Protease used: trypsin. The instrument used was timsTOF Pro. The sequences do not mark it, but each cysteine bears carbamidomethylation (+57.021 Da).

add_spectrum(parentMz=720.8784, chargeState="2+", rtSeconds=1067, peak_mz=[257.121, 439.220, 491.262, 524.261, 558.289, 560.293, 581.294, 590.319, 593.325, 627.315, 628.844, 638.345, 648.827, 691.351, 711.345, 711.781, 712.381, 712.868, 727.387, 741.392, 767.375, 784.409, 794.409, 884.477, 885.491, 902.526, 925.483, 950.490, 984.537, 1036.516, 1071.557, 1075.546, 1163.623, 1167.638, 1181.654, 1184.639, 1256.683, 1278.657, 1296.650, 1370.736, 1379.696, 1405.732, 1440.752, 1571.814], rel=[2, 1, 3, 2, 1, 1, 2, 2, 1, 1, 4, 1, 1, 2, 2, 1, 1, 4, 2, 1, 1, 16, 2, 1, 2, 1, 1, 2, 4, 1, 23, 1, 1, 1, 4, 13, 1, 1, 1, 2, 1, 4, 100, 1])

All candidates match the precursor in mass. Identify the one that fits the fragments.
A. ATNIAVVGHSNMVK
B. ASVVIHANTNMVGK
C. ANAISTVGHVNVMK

C, that is, ANAISTVGHVNVMK.

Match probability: 99%
Annotated peaks: 491.262 [y4]; 590.319 [y5]; 727.387 [y6]; 784.409 [y7]; 984.537 [y9]; 1071.557 [y10]; 1184.639 [y11]; 257.121 [b3]; 558.289 [b6]; 950.490 [b10]; 1163.623 [b12]; 767.375 [y7-NH3]; 1167.638 [y11-NH3]; 439.220 [b5-H2O]; 524.261 [b11-NH3++]; 712.381 [precursor-NH3++]; 1440.752 [precursor]